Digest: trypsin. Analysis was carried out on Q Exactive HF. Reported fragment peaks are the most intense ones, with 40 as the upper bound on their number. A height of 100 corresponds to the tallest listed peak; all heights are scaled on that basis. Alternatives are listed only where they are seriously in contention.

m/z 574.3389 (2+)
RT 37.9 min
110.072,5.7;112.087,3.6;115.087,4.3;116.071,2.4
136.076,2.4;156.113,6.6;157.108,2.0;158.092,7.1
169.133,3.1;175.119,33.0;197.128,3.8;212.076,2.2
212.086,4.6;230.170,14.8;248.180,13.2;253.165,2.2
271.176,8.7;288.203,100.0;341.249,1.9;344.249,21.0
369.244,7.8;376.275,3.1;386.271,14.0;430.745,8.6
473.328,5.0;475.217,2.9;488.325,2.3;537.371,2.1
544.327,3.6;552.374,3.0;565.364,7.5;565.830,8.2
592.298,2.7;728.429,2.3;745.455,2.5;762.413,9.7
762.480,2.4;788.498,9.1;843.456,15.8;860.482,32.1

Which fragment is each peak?
175.119 y1
288.203 y2
762.413 y6
386.271 b1
745.455 b4
860.482 b5
430.745 b5^2
157.108 y1-18
158.092 y1-17
271.176 y2-17
565.364 b3-17
728.429 b4-17
843.456 b5-17
565.830 prec-17^2
169.133 internal PV-28
197.128 internal PV
475.217 internal PVYD
112.087 immonium R-17
136.076 immonium Y
230.170 tag ion

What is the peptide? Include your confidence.
(+229.16)-RPVYDLR
Probability correct: 99%

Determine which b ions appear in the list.
b1, b4 and b5.

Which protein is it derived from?
Titin (TTN, A0A5F5PKC5), residues 26925 to 26931.